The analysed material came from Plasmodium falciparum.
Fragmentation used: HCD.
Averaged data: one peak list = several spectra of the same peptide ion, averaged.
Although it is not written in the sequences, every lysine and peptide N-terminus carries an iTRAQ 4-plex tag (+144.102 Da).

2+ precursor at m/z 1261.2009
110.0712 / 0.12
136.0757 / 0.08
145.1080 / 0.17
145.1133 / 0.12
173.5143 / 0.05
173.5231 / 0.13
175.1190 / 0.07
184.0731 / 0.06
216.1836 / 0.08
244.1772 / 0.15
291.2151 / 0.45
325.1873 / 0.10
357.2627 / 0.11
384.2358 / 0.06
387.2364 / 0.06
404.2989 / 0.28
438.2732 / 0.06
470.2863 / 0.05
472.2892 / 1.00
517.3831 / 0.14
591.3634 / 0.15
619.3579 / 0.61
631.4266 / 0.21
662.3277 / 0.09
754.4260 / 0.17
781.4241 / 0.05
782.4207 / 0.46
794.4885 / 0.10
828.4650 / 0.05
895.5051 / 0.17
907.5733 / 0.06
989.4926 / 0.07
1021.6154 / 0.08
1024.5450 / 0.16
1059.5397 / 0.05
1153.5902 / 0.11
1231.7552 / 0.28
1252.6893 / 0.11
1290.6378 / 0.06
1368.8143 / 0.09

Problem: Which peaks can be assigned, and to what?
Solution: [(472.2892, "b_3"), (619.3579, "b_4"), (782.4207, "b_5"), (291.2151, "y_1"), (404.2989, "y_2"), (1231.7552, "y_9"), (631.4266, "y_4"), (895.5051, "b_6"), (754.4260, "a_5"), (145.1080, "intact tag"), (1024.5450, "b_7"), (591.3634, "a_4"), (244.1772, "b_1"), (517.3831, "y_3"), (110.0712, "imm(H)"), (1153.5902, "b_8"), (357.2627, "b_2"), (1252.6893, "precursor-NH3++"), (325.1873, "int(PLN)"), (794.4885, "y_5"), (1368.8143, "y_10"), (216.1836, "a_1"), (1021.6154, "y_7"), (136.0757, "imm(Y)"), (1290.6378, "b_9"), (907.5733, "y_6"), (438.2732, "int(PLNL)")]

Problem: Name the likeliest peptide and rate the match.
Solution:
1. VIDFYIEEHPLNLYNLLK | very strong, 99%